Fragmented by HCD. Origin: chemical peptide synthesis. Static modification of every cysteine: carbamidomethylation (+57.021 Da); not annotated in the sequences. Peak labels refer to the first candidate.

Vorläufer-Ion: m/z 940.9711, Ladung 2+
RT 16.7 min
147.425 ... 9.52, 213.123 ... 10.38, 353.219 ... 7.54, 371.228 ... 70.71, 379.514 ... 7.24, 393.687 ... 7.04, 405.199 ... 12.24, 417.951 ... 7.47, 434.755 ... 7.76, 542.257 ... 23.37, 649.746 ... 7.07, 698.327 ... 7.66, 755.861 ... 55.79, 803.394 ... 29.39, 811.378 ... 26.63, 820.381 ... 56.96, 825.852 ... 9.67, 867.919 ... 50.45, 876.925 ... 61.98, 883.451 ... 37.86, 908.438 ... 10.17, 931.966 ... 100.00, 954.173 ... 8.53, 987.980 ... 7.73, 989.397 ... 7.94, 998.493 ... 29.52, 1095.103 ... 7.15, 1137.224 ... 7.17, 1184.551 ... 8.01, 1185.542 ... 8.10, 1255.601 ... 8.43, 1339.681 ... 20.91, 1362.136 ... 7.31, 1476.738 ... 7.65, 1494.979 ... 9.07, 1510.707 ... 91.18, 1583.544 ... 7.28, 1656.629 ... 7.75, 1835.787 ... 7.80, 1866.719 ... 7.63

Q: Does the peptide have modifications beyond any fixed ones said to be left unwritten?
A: Modifications to report: none.

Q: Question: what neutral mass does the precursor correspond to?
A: Subtract 1.00728 from the m/z and multiply the result by 2: 1879.928 Da.

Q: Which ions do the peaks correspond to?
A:
y3	405.199
y4	542.257
y8	998.493
y10	1184.551
y11	1255.601
y14	1510.707
y14++	755.861
y15++	820.381
y16++	876.925
b3	371.228
b9	883.451
b13	1339.681
b14	1476.738
b15++	803.394
b16++	867.919
y13-H2O++	698.327
y15-H2O++	811.378
b3-H2O	353.219
prec-H2O++	931.966

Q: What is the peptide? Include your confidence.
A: KIEPGTAADSQQIHEEK
Probability correct: 0.99

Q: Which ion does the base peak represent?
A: The peak at m/z 931.966 belongs to prec-H2O++, i.e. the whole peptide after loss of water.

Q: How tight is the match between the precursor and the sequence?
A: The calculated m/z comes out at 940.9711, for an error of 0.0 ppm.

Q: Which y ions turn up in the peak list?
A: y3, y4, y8, y10, y11, y14, y15 and y16.

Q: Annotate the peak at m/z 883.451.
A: The ion at m/z 883.451 is b9, corresponding to the first 9 residues (KIEPGTAAD), charge 1+.